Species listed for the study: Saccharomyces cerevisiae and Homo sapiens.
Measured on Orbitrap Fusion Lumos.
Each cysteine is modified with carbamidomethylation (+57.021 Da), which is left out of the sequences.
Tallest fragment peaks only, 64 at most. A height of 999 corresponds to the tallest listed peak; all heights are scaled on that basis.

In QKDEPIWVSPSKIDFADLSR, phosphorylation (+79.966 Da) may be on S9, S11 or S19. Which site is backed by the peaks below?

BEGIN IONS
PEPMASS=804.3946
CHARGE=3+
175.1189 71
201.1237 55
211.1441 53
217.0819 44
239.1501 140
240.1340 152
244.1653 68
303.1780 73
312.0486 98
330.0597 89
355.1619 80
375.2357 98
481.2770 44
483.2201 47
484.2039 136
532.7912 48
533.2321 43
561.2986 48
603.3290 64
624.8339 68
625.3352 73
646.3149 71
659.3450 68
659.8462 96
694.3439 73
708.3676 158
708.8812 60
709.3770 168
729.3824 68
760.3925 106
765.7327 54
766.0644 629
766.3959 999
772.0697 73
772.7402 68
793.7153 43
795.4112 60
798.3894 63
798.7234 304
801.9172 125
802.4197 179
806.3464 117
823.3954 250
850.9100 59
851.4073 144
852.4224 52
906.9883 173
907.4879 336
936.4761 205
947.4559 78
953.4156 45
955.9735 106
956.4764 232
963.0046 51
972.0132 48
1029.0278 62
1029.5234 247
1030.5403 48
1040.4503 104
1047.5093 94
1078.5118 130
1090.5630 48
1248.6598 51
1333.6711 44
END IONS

Checked against y11^2 at 624.8339 and y11 at 1248.6598: S9 fits, no fit for S11. y6 at 708.3676, y7 at 823.3954 and y8 at 936.4761 will fit S9 but will not fit S19. QKDEPIWVS(ph)PSKIDFADLSR, with S9 as the site.

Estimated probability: 0.99
Matched peaks: {"y1": 175.1189, "b2-18": 239.1501, "b2-17": 240.1340, "b3-17": 355.1619, "y3": 375.2357, "b4-18": 483.2201, "b4-17": 484.2039, "y9^2": 532.7912, "y5": 561.2986, "y11^2": 624.8339, "y11^2 13C": 625.3352, "y12-98^2": 659.3450, "y12-98^2 13C": 659.8462, "b6-17": 694.3439, "y6": 708.3676, "y13-98^2": 708.8812, "p-18^3": 798.3894, "p-17^3": 798.7234, "y14-98^2": 801.9172, "y14-98^2 13C": 802.4197, "y7": 823.3954, "y14^2": 850.9100, "y16-98^2": 906.9883, "y16-98^2 13C": 907.4879, "y8": 936.4761, "y16-17^2": 947.4559, "y16^2": 955.9735, "y16^2 13C": 956.4764, "y18-98^2": 1029.0278, "y11": 1248.6598}